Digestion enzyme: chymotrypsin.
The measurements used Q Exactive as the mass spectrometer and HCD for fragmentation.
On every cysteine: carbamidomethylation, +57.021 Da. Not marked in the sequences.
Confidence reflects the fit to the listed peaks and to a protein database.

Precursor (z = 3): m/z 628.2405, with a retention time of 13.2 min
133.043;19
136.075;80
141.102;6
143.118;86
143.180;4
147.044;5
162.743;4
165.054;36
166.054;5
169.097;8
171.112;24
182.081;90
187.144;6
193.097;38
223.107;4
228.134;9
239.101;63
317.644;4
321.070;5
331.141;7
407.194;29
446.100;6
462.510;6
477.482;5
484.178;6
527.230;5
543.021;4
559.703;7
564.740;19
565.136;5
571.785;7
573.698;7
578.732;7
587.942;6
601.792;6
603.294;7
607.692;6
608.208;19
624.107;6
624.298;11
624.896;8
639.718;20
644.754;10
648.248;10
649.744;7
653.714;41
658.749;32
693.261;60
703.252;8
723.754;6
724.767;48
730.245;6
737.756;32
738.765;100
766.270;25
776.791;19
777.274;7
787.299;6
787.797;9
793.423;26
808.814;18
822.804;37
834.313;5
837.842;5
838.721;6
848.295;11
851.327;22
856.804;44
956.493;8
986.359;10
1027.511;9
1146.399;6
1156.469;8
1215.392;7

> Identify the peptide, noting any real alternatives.
1. AVCCEDRQHCCPAGY	99%

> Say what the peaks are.
immonium C(cam) (133.04) | immonium Y (136.08) | int. PA-CO (141.10) | a2 (143.12) | int. PA (169.10) | b2 (171.11) | y1 (182.08) | y2 (239.10) | int. CC (321.07) | b3 (331.14) | y4 (407.19) | int. CCED (565.14) | b9 2+ (578.73) | b10-H2O 2+ (649.74) | b10 2+ (658.75) | b11-NH3 2+ (730.25) | b11 2+ (738.77) | y12 2+ (776.79) | b12 2+ (787.30) | b12 2+ 13C (787.80) | b13 2+ (822.80) | y13-NH3 2+ (848.30) | b14 2+ (851.33) | y13 2+ (856.80) | b9 (1156.47)

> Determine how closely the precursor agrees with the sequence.
The theoretical value, m/z 628.2411, yields a relative error of -1.0 ppm.

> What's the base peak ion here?
m/z 738.765 corresponds to b11 2+, i.e. the first 11 residues (AVCCEDRQHCC), charge 2+.

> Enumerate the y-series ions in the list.
y1, y2, y4, y12 and y13.